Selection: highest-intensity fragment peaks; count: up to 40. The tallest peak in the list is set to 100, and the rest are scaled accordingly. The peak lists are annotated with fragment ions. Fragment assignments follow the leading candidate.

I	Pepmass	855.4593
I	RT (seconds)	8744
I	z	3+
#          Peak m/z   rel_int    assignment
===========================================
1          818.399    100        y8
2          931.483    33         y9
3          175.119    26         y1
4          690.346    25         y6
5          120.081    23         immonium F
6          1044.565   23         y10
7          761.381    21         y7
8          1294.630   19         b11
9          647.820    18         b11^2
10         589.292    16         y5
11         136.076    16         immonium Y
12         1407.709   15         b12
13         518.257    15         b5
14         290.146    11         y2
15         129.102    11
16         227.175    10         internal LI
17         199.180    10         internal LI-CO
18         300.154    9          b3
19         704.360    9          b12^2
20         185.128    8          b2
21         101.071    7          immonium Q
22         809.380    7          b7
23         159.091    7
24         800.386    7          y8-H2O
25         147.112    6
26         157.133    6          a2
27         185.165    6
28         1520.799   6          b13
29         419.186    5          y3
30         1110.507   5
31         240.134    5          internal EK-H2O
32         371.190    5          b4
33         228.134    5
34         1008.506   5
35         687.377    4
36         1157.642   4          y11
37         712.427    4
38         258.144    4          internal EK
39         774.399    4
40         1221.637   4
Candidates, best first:
* LADAFQYIEKDLILLGATAVEDR - 0.99
PTMs: none
Elemental formula: C116H186N28O37
Calculated monoisotopic mass: 2563.3534 Da
Precursor mass error: +1.1 ppm
Explained intensity: 88%
Bond coverage: 16 of 22
Measured neutral mass: 2563.356 Da
Residues whose order the peaks leave open: L1-A2, Q6-Y7, I8-D11, A19-V20

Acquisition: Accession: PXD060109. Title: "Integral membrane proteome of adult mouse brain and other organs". The analysed material came from Mus musculus. Recorded for this sample: genotype: wild type; material: intestine; extract: integral membrane fraction (carbonate-extracted); time: adult. Digestion protease: trypsin.